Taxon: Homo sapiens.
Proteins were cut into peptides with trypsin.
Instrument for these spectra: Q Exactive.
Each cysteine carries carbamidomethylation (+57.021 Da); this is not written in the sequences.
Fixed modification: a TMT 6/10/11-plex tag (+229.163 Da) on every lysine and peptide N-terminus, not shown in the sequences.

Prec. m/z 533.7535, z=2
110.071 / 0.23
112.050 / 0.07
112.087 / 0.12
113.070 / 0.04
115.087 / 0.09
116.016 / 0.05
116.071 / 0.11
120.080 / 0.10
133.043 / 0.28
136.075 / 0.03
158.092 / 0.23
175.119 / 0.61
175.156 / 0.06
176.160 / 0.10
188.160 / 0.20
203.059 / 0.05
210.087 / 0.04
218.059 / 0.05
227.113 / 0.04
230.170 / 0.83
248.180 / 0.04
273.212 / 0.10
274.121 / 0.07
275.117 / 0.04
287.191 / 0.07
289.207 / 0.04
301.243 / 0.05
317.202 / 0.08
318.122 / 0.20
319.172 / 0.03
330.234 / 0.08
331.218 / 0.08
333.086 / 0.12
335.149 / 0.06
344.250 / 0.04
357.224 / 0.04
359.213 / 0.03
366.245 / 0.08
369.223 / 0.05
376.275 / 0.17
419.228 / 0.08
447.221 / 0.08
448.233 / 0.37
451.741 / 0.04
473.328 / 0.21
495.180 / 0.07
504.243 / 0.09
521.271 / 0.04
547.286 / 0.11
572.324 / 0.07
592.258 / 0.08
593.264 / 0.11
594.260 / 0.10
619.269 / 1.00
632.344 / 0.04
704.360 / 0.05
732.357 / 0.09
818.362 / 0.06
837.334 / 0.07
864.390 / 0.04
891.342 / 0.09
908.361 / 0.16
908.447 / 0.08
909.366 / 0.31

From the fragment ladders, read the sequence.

Precursor neutral mass is 1065.492 Da (m/z 533.7535, charge state 2+).

The y ladder begins at 19.018 (water plus a proton) and is read from the C-terminus:
y1 175.119: +156.101 = R
y2 335.149: +160.030 = C(+57.02)
y3 448.233: +113.084 = L/I
Gap from the last y ion to MH+: 618.27 = a stretch that the mass alone does not identify

b series, N-terminal end first, starting from the mass of a proton (1.007):
b1 287.191: +286.184 = G with the terminal +229.16
b2 447.221: +160.030 = C(+57.02)
b3 504.243: +57.022 = G
b4 619.269: +115.026 = D
b5 732.357: +113.088 = L/I
Subtracting water and the last b ion from MH+: 316.13 = tentatively C(+57.02) + R, order unknown

GCGDLCR is the matched peptide, and its calculated mass is 1065.490 Da. These steps cannot tell L from I.

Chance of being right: 99%
Annotation:
- b4+, 619.269
- cleaved tag, 230.170
- y1+, 175.119
- y3+, 448.233
- C(cam) immonium, 133.043
- y1-NH3+, 158.092
- y2-NH3+, 318.122
- R-NH3 immonium, 112.087
- CGD internal, 333.086
- b5+, 732.357
- b3+, 504.243
- b2+, 447.221
- a2+, 419.228
- b1+, 287.191
- y2+, 335.149
- a5+, 704.360